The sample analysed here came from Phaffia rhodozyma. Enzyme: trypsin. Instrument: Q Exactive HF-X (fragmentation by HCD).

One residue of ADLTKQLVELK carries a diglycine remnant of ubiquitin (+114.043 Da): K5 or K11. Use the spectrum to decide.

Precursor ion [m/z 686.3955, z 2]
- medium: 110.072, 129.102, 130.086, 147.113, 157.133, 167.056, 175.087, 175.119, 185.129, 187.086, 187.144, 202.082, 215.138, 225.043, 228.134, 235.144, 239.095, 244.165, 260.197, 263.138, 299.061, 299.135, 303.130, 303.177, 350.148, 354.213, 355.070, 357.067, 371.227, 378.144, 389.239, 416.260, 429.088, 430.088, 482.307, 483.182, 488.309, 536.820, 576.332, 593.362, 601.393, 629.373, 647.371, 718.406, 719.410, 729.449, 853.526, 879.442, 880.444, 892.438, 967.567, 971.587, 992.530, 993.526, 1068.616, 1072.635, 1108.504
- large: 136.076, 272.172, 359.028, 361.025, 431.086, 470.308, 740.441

The modification is assigned to K5: ADLTK[GG]QLVELK. K5 accounts for y1 at 147.113, y2 at 260.197 and y6 at 729.449, which K11 cannot do.

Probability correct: 99%
Matched peaks: 147.11 = y1 +K; 260.20 = y2 +L; 389.24 = y3 +E; 488.31 = y4 +V; 601.39 = y5 +L; 729.45 = y6 +Q; 971.59 = y7 +K[GG]; 1072.64 = y8 +T; 536.82 = y8++; 593.36 = y9++ +L; 129.10 = y1-H2O; 130.09 = y1-NH3; 371.23 = y3-H2O